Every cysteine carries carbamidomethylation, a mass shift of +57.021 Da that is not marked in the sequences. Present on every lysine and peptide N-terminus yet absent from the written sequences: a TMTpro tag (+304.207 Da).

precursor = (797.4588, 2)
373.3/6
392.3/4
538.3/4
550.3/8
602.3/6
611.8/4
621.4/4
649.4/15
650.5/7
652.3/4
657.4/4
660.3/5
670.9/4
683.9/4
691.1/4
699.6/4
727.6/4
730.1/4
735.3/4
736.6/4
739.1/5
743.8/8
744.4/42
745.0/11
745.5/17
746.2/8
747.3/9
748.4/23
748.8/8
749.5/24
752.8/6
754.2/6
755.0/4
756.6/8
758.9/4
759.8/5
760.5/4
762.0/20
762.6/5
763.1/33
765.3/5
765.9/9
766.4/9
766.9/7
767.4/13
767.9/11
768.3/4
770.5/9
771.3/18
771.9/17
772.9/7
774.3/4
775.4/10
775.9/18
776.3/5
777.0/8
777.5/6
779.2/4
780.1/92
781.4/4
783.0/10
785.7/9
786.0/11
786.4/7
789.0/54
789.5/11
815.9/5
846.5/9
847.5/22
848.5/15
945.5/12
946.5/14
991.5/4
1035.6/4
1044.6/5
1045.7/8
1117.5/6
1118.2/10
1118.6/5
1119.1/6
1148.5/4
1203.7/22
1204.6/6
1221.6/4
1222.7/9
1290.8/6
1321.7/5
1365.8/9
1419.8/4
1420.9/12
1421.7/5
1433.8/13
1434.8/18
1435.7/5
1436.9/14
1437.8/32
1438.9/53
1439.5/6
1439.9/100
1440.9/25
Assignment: SGTVVVSGTEVVR
Confidence in the match: 85%
Not ruled out: anything else - 15%
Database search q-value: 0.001; Protein: fumarylacetoacetase (KY5_4722c, A0A291QD69); Protein positions: 176-188; Organism: Streptomyces formicae; Measured neutral mass: 1592.903 Da
Peak annotations: 373.3 [y3]; 392.3 [b1]; 550.3 [b3]; 621.4 [a4]; 649.4 [b4]; 650.5 [b4 M+1]; 660.3 [y6]; 747.3 [y7]; 748.4 [b5]; 846.5 [y8]; 847.5 [b6]; 848.5 [b6 M+1]; 945.5 [y9]; 991.5 [b8]; 1044.6 [y10]; 1203.7 [b10-H2O]; 1204.6 [b10-H2O M+1]; 1221.6 [b10]; 1419.8 [b12]

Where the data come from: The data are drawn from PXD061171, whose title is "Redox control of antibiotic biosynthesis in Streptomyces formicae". The sample was taken from Streptomyces formicae. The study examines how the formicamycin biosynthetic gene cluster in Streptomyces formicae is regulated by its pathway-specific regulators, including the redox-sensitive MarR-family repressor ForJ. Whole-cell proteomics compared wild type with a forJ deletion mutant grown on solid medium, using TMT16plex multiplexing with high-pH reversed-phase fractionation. Conditions of this sample: material: whole-cell biomass; medium: SFM agar; time: 5 days growth. Proteins were proteolysed with trypsin. Instrument = Orbitrap Eclipse; fragmentation = CID. Fragment tolerance: 0.5 m/z.